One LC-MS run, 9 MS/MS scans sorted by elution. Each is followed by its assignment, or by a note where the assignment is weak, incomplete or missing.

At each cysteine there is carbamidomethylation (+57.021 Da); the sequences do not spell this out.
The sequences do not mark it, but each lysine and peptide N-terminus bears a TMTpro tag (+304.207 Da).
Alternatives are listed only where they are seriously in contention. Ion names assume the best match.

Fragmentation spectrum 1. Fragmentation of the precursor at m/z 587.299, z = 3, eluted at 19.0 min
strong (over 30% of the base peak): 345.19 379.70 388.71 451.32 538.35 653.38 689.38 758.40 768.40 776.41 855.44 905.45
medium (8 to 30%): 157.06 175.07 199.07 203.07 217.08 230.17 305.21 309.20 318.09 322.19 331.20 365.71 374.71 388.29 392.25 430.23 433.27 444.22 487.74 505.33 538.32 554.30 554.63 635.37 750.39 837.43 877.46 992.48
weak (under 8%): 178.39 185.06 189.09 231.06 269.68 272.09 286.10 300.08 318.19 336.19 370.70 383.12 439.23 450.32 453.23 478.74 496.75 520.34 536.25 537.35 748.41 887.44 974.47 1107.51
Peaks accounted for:
* 157.06 = internal S[Dehydrated]D-CO
* 175.07 = internal DS-CO
* 185.06 = internal S[Dehydrated]D
* 189.09 = internal SE-CO
* 199.07 = internal SE-H2O
* 203.07 = internal DS
* 217.08 = internal SE
* 231.06 = internal DD
* 269.68 = y2²⁺
* 272.09 = internal S[Dehydrated]DS
* 300.08 = internal SDD-H2O
* 305.21 = intact tag
* 318.09 = internal SDD
* 318.19 = y3-H2O²⁺
* 392.25 = b1
* 451.32 = y1
* 505.33 = b2
* 520.34 = y2-H2O
* 538.35 = y2
* 635.37 = y3-H2O
* 653.38 = y3
* 689.38 = b4
* 748.41 = a5
* 750.39 = y4-H2O
* 758.40 = b5-H2O
* 768.40 = y4
* 776.41 = b5
* 837.43 = y5-H2O
* 855.44 = y5
* 877.46 = a6
* 887.44 = b6-H2O
* 905.45 = b6
* 974.47 = b7-H2O
* 992.48 = b7
* 1107.51 = b8
Shortlist: {"SLS[Dehydrated]DSESDDSK": "80%", "something else": "20%"}

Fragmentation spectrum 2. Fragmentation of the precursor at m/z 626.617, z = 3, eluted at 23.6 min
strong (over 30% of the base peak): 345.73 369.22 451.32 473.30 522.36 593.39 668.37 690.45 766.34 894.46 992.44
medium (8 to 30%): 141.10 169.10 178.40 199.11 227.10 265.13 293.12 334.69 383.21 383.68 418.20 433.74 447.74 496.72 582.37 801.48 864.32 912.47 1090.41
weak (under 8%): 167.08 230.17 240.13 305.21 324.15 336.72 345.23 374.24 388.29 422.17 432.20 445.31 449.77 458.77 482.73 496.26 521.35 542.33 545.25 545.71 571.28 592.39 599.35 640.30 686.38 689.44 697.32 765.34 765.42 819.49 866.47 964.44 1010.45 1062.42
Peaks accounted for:
* 141.10 = internal PA-CO
* 169.10 = internal PA
* 199.11 = internal PE-CO
* 227.10 = internal PE
* 240.13 = internal PAA
* 305.21 = intact tag
* 324.15 = internal PEP
* 345.73 = y4²⁺
* 449.77 = y6-H2O²⁺
* 451.32 = y1
* 458.77 = y6²⁺
* 473.30 = b2-H3PO4
* 522.36 = y2
* 571.28 = b2
* 593.39 = y3
* 640.30 = b3-H3PO4
* 690.45 = y4
* 697.32 = b4-H3PO4
* 801.48 = y5-H2O
* 819.49 = y5
* 864.32 = b5-H3PO4
* 1090.41 = b7-H3PO4
Shortlist: {"S[Phospho]VS[Phospho]GS[Phospho]PEPAAK": "98%"}
Elemental formula: C59[13C]14H125N14[15N]4O32P3 | Theoretical neutral mass: 1876.8271 Da | Source protein: Serine/arginine repetitive matrix protein 1 (SRRM1, Q8IYB3)

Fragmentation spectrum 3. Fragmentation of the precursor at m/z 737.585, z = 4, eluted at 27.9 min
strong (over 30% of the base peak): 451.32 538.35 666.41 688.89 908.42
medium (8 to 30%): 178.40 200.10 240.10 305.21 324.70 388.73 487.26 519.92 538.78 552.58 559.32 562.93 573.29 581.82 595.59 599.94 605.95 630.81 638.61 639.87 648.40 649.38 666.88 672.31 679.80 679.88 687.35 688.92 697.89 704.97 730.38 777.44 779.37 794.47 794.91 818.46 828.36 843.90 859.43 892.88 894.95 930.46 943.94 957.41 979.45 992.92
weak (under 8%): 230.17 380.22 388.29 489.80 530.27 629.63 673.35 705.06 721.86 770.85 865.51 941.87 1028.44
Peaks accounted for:
* 200.10 = internal AQ
* 305.21 = intact tag
* 324.70 = y3-H2O²⁺
* 388.73 = y4-H2O²⁺
* 451.32 = y1
* 489.80 = b4-H3PO4²⁺
* 530.27 = b4-NH3²⁺
* 538.35 = y2
* 538.78 = b4²⁺
* 573.29 = b5-H3PO4²⁺
* 630.81 = b6-H3PO4²⁺
* 648.40 = y3-H2O
* 649.38 = y3-NH3
* 666.41 = y3
* 679.80 = b6²⁺
* 687.35 = b7-H3PO4²⁺
* 770.85 = b8-H3PO4²⁺
* 777.44 = y4-NH3
* 794.47 = y4
* 828.36 = b9-H3PO4²⁺
* 865.51 = y5
* 892.88 = b10-H3PO4²⁺
* 941.87 = b10²⁺
* 957.41 = b11-H3PO4²⁺
* 992.92 = b12-H3PO4²⁺
* 1028.44 = b13-H3PO4²⁺
Shortlist: {"S[Phospho]KGDS[Phospho]DIS[Phospho]DEEAAQQSK": "98%"}
Elemental formula: C94[13C]21H193N24[15N]6O52P3 | Theoretical neutral mass: 2946.3120 Da | Source protein: Zinc finger CCCH domain-containing protein 13 (ZC3H13, Q5T200)

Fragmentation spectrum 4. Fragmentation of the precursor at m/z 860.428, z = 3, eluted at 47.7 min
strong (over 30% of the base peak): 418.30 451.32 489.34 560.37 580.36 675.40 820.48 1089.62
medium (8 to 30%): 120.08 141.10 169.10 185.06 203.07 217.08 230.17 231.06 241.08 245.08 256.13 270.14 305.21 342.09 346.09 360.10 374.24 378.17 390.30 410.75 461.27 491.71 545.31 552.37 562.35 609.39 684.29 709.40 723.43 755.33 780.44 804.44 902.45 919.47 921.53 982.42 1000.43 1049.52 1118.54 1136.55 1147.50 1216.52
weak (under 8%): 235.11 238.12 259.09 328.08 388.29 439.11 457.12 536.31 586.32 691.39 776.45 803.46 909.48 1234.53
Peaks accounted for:
* 120.08 = immonium F
* 141.10 = internal PA-CO
* 169.10 = internal PA
* 235.11 = internal FS
* 238.12 = internal SPA-H2O
* 256.13 = internal SPA
* 270.14 = internal PAT
* 305.21 = intact tag
* 410.75 = y5²⁺
* 451.32 = y1
* 461.27 = y6²⁺
* 536.31 = y8-H2O²⁺
* 545.31 = y8²⁺
* 552.37 = y2
* 586.32 = b3-H3PO4
* 609.39 = y3
* 684.29 = b3
* 723.43 = y4
* 755.33 = b4
* 803.46 = y5-NH3
* 820.48 = y5
* 902.45 = b7-H3PO4
* 921.53 = y6
* 982.42 = b7-H2O
* 1000.43 = b7
* 1049.52 = b8-H3PO4
* 1089.62 = y8
* 1136.55 = b9-H3PO4
* 1147.50 = b8
* 1216.52 = b9-H2O
* 1234.53 = b9
Shortlist: {"S[Phospho]PDASSAFSPASPATPNGTK at M+1": "99%"}
Elemental formula: C96[13C]14H175N24[15N]4O40P | Theoretical neutral mass: 2577.2609 Da | Source protein: mRNA export factor GLE1 (GLE1, Q53GS7)

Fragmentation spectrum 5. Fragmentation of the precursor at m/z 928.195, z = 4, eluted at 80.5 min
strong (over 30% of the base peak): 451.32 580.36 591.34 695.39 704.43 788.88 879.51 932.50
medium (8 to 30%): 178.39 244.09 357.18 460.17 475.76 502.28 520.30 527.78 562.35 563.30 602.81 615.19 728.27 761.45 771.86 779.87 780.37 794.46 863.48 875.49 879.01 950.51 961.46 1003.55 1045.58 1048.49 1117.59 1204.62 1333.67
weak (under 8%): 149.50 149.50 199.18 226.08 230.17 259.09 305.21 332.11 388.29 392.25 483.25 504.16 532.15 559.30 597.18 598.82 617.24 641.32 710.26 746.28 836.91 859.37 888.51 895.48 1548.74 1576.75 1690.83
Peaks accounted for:
* 226.08 = internal EN-H2O
* 244.09 = internal EN
* 305.21 = intact tag
* 332.11 = internal DDT
* 357.18 = internal NEI
* 392.25 = b1
* 451.32 = y1
* 460.17 = internal SENE
* 475.76 = y6-H3PO4²⁺
* 520.30 = b2
* 562.35 = y2-H2O
* 580.36 = y2
* 591.34 = b3
* 695.39 = y3
* 704.43 = b4
* 761.45 = b5
* 794.46 = y4
* 863.48 = y5-H3PO4
* 875.49 = b6
* 950.51 = y6-H3PO4
* 961.46 = y5
* 1003.55 = b7
* 1048.49 = y6
* 1117.59 = b8
* 1204.62 = b9
* 1333.67 = b10
* 1576.75 = b12
Shortlist: {"SQALGNQNSENEILLEGDDDTLSS[Phospho]VDEK at M+1": "98%"}
Elemental formula: C138[13C]14H249N36[15N]4O64P | Theoretical neutral mass: 3707.7548 Da | Source protein: Lipopolysaccharide-responsive and beige-like anchor protein (LRBA, P50851)

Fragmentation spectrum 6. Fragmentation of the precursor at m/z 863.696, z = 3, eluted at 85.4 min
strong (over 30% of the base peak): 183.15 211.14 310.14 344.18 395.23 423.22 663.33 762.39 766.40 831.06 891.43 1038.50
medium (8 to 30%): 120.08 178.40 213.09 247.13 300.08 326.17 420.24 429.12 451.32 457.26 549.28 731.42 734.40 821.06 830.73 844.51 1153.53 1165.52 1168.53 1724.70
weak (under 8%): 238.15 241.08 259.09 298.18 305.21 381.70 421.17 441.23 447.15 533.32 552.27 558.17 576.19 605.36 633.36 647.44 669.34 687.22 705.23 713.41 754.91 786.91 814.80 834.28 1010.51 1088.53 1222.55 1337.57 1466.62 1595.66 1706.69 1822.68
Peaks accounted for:
* 120.08 = immonium F
* 183.15 = internal LP-CO
* 211.14 = internal LP
* 213.09 = internal PD
* 241.08 = internal EE-H2O
* 247.13 = y2
* 259.09 = internal EE
* 305.21 = intact tag
* 310.14 = internal PPD
* 326.17 = y3-H2O
* 344.18 = y3
* 420.24 = b1
* 423.22 = internal PPDL
* 457.26 = y4
* 549.28 = b2
* 633.36 = internal PPDLPL
* 663.33 = b3
* 669.34 = y6
* 734.40 = a4
* 762.39 = b4
* 766.40 = y7
* 891.43 = b5
* 1010.51 = a6
* 1038.50 = b6
* 1153.53 = b7
* 1222.55 = b8-H3PO4
* 1337.57 = b9-H3PO4
* 1466.62 = b10-H3PO4
* 1595.66 = b11-H3PO4
* 1724.70 = b12-H3PO4
* 1822.68 = b12
Shortlist: {"DENVEFDS[Phospho]DEEEPPDLPLD at M+1": "98%"}
Elemental formula: C101[13C]7H160N21[15N]2O48P | Theoretical neutral mass: 2587.0699 Da | Source protein: Sodium channel modifier 1 (SCNM1, Q9BWG6)

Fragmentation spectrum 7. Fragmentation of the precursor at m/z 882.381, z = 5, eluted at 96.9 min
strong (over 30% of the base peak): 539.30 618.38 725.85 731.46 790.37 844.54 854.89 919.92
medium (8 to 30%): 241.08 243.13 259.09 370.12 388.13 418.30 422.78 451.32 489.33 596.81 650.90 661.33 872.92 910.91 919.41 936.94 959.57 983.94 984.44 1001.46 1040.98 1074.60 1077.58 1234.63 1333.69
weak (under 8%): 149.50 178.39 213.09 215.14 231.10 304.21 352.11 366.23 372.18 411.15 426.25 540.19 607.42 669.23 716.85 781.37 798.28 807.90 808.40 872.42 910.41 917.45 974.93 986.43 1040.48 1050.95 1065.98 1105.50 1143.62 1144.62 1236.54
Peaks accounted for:
* 213.09 = internal DP
* 215.14 = internal EI-CO
* 231.10 = internal EE-CO
* 241.08 = internal EE-H2O
* 243.13 = internal EI
* 259.09 = internal EE
* 304.21 = y2²⁺
* 370.12 = internal EEE-H2O
* 372.18 = internal EEL
* 388.13 = internal EEE
* 418.30 = b1
* 426.25 = y4²⁺
* 451.32 = y1
* 489.33 = b2
* 539.30 = y6²⁺
* 596.81 = y7²⁺
* 607.42 = y2
* 618.38 = b3
* 661.33 = y8²⁺
* 716.85 = y9-H2O²⁺
* 725.85 = y9²⁺
* 731.46 = b4
* 781.37 = y10-H2O²⁺
* 790.37 = y10²⁺
* 844.54 = b5
* 854.89 = y11²⁺
* 910.41 = y12-H2O²⁺
* 910.91 = y12-H2O²⁺ isotope
* 919.41 = y12²⁺
* 919.92 = y12²⁺ isotope
* 959.57 = b6
* 974.93 = y13-H2O²⁺
* 983.94 = y13²⁺
* 984.44 = y13²⁺ isotope
* 1040.48 = y14²⁺
* 1040.98 = y14²⁺ isotope
* 1074.60 = b7
* 1077.58 = y6
* 1234.63 = b8
* 1333.69 = b9
Shortlist: {"LAEIIDDCVT[Phospho]S[Phospho]EEEEELEEEEEEDPEEDRK at M+2": "99%"}
Elemental formula: C163[13C]14H281N37[15N]4O82P2S | Theoretical neutral mass: 4404.8626 Da | Source protein: Transcriptional-regulating factor 1 (TRERF1, Q96PN7)

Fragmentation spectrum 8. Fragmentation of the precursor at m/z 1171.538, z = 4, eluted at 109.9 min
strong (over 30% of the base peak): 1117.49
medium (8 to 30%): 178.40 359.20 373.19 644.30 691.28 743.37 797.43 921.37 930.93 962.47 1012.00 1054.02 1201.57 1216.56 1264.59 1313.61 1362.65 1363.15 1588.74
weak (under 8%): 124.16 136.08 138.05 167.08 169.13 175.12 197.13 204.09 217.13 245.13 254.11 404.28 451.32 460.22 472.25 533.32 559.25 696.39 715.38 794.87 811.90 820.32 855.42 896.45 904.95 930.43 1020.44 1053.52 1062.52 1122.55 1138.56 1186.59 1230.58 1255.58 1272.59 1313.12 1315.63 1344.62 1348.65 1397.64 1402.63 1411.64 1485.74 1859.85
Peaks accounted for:
* 136.08 = immonium Y
* 169.13 = internal PV-CO
* 175.12 = y1
* 197.13 = internal PV
* 217.13 = internal PF-CO
* 245.13 = internal PF
* 359.20 = y3
* 373.19 = internal PFQ
* 404.28 = b1
* 460.22 = internal SPFQ
* 472.25 = internal PFQV
* 533.32 = b2
* 559.25 = y10²⁺
* 644.30 = internal PSSPFQ
* 691.28 = y6
* 696.39 = b3
* 794.87 = y14²⁺
* 797.43 = b4
* 811.90 = b11²⁺
* 820.32 = y7
* 855.42 = b12²⁺
* 904.95 = b13²⁺
* 921.37 = y8
* 930.43 = y17²⁺
* 930.93 = y17²⁺ isotope
* 962.47 = b14²⁺
* 1012.00 = b15²⁺
* 1020.44 = y9
* 1053.52 = b16-H2O²⁺
* 1054.02 = b16-H2O²⁺ isotope
* 1062.52 = b16²⁺
* 1117.49 = y10
* 1186.59 = b7
* 1201.57 = b18²⁺
* 1216.56 = y11
* 1264.59 = b20-H3PO4²⁺
* 1313.12 = b21-H3PO4²⁺
* 1313.61 = b21-H3PO4²⁺ isotope
* 1315.63 = b8
* 1344.62 = y12
* 1362.65 = b22-H3PO4²⁺
* 1363.15 = b22-H3PO4²⁺ isotope
* 1402.63 = b22-H2O²⁺
* 1411.64 = b22²⁺
* 1485.74 = b10
* 1588.74 = y14
* 1859.85 = y17
Shortlist: {"VEYTPYEEGLHSVDVTYDGS[Phospho]PVPSSPFQVPVTEGCDPSR at M+2": "95%"}
Elemental formula: C197[13C]7H304N47[15N]2O73PS | Theoretical neutral mass: 4680.1216 Da | Source protein: Filamin-A (FLNA, P21333)

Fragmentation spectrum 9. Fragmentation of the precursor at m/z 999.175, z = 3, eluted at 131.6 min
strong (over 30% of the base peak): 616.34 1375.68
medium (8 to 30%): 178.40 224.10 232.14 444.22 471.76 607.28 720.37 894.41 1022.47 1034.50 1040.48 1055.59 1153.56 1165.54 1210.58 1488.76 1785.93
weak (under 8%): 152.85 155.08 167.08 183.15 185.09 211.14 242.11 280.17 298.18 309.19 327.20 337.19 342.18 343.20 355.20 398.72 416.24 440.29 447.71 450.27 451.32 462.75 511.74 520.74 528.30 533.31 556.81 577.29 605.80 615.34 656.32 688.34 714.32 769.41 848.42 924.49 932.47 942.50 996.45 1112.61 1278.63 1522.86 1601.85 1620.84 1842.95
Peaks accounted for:
* 155.08 = internal GP
* 167.08 = internal PS-H2O
* 183.15 = internal LP-CO
* 185.09 = internal PS
* 211.14 = internal LP
* 224.10 = internal GPS-H2O
* 232.14 = y2
* 242.11 = internal GPS
* 280.17 = internal PSL-H2O
* 298.18 = internal PSL
* 342.18 = internal PIM
* 355.20 = internal IGPS
* 444.22 = y4
* 533.31 = b2
* 607.28 = y5
* 616.34 = b3-H3PO4
* 656.32 = internal PIMWQ
* 688.34 = y11²⁺
* 714.32 = b3
* 720.37 = y6
* 769.41 = internal PIMWQL
* 848.42 = y7
* 894.41 = b5-H2O
* 942.50 = b6-H3PO4
* 1022.47 = b6-H2O
* 1034.50 = y8
* 1040.48 = b6
* 1055.59 = b7-H3PO4
* 1112.61 = b8-H3PO4
* 1153.56 = b7
* 1165.54 = y9
* 1210.58 = b8
* 1278.63 = y10
* 1375.68 = y11
* 1488.76 = y12
* 1522.86 = b12-H3PO4
* 1601.85 = y13
* 1620.84 = b12
* 1785.93 = y15
* 1842.95 = y16
Shortlist: {"PMT[Phospho]PTQIGPSLLPIMWQLYPDGR": "99%"}
Elemental formula: C128[13C]7H213N30[15N]2O38PS2 | Theoretical neutral mass: 2994.5073 Da | Source protein: T-cell leukemia/lymphoma protein 1A (TCL1A, P56279)

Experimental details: Organism: Homo sapiens. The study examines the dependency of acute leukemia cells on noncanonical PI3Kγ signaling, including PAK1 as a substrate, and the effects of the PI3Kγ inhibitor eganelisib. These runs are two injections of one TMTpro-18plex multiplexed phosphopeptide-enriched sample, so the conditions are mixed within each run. Sample conditions: extract: phosphopeptide enrichment (Fe-NTA). The protease here was trypsin. Fragmentation: HCD; instrument: Orbitrap Fusion Lumos.